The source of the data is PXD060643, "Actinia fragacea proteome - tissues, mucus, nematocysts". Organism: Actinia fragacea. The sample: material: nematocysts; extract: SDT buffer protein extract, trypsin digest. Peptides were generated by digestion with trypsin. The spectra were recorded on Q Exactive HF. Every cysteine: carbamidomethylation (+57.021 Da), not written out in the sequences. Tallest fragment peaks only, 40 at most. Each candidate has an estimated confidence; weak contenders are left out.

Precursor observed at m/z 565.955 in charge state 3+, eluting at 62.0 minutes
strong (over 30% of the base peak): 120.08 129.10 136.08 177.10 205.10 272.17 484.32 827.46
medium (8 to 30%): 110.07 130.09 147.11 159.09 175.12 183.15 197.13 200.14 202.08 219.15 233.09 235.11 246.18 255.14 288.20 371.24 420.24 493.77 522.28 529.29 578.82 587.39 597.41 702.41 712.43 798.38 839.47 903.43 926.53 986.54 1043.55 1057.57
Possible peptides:
  YNDFVAFHDVLISR | almost certain
Molecular formula: C79H114N20O22
Monoisotopic mass: 1694.8417 Da
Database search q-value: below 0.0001
Protein: Sorting nexin-8-like (LOC116302372, A0A6P8IL34)
Order not fixed by the main ion series: Y1-F4, V10-S13
Identified fragments:
  136.08 immonium Y
  120.08 immonium F
  175.12 y1
  420.24 y7^2
  702.41 y6
  110.07 immonium H
  839.47 y7
  1057.57 y9
  986.54 y8
  587.39 y5
  529.29 y9^2
  493.77 y8^2
  578.82 y10^2
Probable co-eluting peptide: GFVDDIIVPR (2+), giving b2 205.10, y2 272.17, y3 371.24, y4 484.32, y5 597.41, y6 712.43, y7 827.46, y8 926.53